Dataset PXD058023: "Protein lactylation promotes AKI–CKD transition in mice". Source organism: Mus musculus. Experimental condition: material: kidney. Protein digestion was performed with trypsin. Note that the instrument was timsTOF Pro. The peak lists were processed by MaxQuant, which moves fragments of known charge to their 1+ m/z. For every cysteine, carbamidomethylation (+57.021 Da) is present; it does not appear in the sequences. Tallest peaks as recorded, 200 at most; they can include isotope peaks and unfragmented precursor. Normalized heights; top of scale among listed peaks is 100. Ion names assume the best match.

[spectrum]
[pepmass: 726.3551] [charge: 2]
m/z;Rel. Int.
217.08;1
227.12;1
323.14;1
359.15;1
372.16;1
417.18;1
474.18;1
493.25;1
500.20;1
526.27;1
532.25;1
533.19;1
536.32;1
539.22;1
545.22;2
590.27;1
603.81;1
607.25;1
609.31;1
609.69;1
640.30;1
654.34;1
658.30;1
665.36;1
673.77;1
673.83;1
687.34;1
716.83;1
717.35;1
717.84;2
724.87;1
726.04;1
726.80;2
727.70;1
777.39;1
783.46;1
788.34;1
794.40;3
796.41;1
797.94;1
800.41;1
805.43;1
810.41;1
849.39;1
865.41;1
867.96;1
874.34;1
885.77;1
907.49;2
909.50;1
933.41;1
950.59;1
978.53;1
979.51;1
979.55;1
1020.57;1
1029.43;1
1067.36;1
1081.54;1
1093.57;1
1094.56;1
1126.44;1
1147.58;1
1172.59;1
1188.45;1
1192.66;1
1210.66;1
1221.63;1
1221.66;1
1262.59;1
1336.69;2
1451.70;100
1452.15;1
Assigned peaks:
y3 536.32
y4 665.36
y5 794.40
y6 907.49
y7 978.53
y8 1093.57
y9 1221.66
y10 1336.69
b3 359.15
b4 474.18
b5 545.22
b6 658.30
b6-H2O 640.30
precursor-H2O++ 717.35
precursor-NH3++ 717.84
precursor 1451.70
Proposed sequence: DDKDAIEEK(+86.04)FR
Estimated confidence: 0.40
Other candidates: n/a